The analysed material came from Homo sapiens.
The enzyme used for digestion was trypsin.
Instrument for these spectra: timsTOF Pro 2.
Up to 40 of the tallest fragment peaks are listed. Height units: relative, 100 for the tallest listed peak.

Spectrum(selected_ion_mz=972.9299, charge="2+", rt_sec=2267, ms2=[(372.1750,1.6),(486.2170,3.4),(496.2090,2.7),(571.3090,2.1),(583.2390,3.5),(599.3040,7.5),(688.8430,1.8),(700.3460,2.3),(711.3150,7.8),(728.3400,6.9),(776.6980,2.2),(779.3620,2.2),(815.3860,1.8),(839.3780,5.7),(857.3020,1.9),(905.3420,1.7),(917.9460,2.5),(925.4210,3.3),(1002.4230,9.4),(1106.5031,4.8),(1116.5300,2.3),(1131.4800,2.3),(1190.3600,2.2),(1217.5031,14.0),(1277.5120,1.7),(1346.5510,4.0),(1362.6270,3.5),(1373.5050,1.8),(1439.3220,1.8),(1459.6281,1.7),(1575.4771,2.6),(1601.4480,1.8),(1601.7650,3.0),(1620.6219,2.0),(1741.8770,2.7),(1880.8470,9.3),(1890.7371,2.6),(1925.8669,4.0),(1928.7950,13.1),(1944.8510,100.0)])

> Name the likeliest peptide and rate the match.
INEELESQYQQSM(ox)DSK (very strong, 99%)

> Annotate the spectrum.
ion	m/z
int. EEL	372.18
b4	486.22
y4	496.21
a5	571.31
y5	583.24
b5	599.30
b6-NH3	711.32
b6	728.34
b7	815.39
b8-H2O	925.42
y8	1002.42
b9	1106.50
y10	1217.50
y11	1346.55
b11	1362.63
y12	1459.63
prec	1944.85

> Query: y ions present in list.
y4, y5, y8, y10, y11 and y12.